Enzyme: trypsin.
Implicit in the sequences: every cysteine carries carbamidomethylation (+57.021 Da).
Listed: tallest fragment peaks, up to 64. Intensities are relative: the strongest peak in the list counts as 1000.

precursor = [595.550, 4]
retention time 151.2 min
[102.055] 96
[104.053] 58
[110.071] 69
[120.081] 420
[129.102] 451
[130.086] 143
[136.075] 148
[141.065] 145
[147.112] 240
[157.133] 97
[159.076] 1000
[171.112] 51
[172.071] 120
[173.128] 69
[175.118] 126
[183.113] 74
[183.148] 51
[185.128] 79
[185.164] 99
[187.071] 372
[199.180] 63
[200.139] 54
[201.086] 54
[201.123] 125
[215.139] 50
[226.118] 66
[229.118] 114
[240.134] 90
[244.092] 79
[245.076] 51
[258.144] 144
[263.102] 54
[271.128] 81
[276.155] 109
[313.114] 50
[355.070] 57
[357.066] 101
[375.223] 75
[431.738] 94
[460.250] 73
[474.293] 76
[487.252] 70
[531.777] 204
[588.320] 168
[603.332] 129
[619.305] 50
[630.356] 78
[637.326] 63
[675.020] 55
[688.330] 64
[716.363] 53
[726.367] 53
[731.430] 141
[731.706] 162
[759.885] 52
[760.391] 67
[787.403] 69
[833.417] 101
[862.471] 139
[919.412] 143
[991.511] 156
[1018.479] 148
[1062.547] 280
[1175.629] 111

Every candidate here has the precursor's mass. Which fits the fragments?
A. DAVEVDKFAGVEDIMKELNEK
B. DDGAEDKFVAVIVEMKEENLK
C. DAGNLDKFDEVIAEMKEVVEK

C, i.e. DAGNLDKFDEVIAEMKEVVEK. In terms of matched b and y ions, the counts are 5 for A, 1 for B and 18 for C.

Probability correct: 99%
Identified fragments:
| m/z | ion |
|---|---|
| 102.055 | imm E |
| 104.053 | imm M |
| 120.081 | imm F |
| 129.102 | y1-H2O |
| 130.086 | y1-NH3 |
| 147.112 | y1 |
| 157.133 | internal IA-CO |
| 159.076 | a2 |
| 172.071 | internal GN |
| 185.128 | internal IA |
| 187.071 | b2 |
| 201.086 | internal AE |
| 201.123 | internal LD-CO |
| 229.118 | internal LD |
| 244.092 | b3 |
| 245.076 | internal DE |
| 258.144 | y2-H2O |
| 263.102 | internal FD |
| 276.155 | y2 |
| 375.223 | y3 |
| 431.738 | y7²⁺ |
| 474.293 | y4 |
| 487.252 | y8-H2O²⁺ |
| 531.777 | y9²⁺ |
| 588.320 | y10²⁺ |
| 603.332 | y5 |
| 731.430 | y6 |
| 731.706 | y19³⁺ |
| 759.885 | y13²⁺ |
| 760.391 | y13²⁺ M+1 |
| 833.417 | y14²⁺ |
| 862.471 | y7 |
| 991.511 | y8 |
| 1062.547 | y9 |
| 1175.629 | y10 |